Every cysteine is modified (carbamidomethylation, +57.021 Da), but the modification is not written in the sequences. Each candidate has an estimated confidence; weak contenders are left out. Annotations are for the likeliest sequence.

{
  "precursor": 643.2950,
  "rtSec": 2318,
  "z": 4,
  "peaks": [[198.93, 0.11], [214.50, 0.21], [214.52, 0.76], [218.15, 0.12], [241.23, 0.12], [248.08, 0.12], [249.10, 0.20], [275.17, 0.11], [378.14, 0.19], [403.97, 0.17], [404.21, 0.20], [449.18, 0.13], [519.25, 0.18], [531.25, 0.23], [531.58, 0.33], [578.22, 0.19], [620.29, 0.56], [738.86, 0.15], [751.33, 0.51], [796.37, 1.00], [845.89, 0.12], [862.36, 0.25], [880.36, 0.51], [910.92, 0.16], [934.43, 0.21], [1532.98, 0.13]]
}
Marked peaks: 218.15 y2+; 275.17 y3+; 404.21 y4+; 519.25 y5+; 620.29 y6+; 751.33 y7+; 880.36 y8+; 249.10 b2+; 378.14 b3+; 449.18 b4+; 578.22 b5+; 934.43 b8+; 738.86 b13++; 796.37 b14++; 531.25 b14+++; 845.89 b15++; 862.36 y8-H2O+; 531.58 b14+++ M+1
Assignment: [Gln->pyro-Glu]-QHEAEKEVKVEGEDVEMTDEGAK (99%)
Modified residues: cyclisation to pyroglutamate on the N-terminus | Theoretical neutral mass: 2569.1490 Da | Precursor mass error: +0.7 ppm | Matched intensity: 75% | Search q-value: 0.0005 | From protein: Cell division control protein 48 (CDC48, P25694) | Neutral mass: 2569.151 Da | Order not shown by the fragments: Q1-H2, K6-V8, K9-E13, A22-K23

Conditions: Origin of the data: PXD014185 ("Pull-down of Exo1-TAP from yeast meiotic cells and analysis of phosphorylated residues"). Species sampled: Saccharomyces cerevisiae. The sample: strain: VBD2070; material: meiotic cells; genotype: ndt80 deletion, Exo1-TAP, inducible CDC5; treatment: CDC5 induction; time: 8 h 15 min in meiosis (1 h 15 min after CDC5 induction); medium: sporulation medium; extract: Exo1-TAP pull-down, excised gel band. Proteolysis was carried out with trypsin. The fragmentation method was HCD, and the measurements were made on Q Exactive HF-X.